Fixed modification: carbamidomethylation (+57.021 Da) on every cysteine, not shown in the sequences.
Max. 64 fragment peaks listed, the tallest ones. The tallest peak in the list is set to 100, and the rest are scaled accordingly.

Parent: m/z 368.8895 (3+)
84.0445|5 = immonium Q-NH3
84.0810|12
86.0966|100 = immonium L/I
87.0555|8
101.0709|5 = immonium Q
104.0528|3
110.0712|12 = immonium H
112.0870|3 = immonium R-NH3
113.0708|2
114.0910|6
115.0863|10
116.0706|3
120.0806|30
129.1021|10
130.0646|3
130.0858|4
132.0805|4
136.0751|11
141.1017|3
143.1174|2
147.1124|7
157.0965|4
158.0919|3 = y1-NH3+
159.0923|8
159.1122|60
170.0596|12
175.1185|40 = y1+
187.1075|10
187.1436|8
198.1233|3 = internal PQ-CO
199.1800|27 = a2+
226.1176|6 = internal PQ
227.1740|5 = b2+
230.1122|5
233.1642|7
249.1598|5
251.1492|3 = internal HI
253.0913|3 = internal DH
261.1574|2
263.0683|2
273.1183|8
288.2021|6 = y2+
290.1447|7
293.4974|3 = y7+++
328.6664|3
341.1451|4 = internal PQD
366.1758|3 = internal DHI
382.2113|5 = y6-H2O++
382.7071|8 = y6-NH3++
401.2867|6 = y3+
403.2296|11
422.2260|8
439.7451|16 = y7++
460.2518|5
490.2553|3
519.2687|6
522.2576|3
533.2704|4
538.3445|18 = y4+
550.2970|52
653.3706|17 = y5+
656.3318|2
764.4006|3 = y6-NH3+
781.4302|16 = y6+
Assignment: IIPQDHIIR
Probability: 99%
Modified residues: none | Monoisotopic mass: 1103.6451 Da | Precursor error: +1.4 ppm | Share of listed intensity explained: 48% | Cleavages seen: 7 of 8 | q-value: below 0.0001 | Source protein: ABCD3 (MEDL_44810, A0A8S3TEX9) | Position in protein: 473-481 | Protein's organism: Mytilus edulis

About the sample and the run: Biological source: Mytilus edulis. Recorded for this sample: material: digestive gland mitochondria; extract: phosphoprotein enrichment; treatment: hypoxia-reoxygenation (10 min anoxia, 15 min reoxygenation). Enzyme used for proteolysis: trypsin. Spectra from Q Exactive.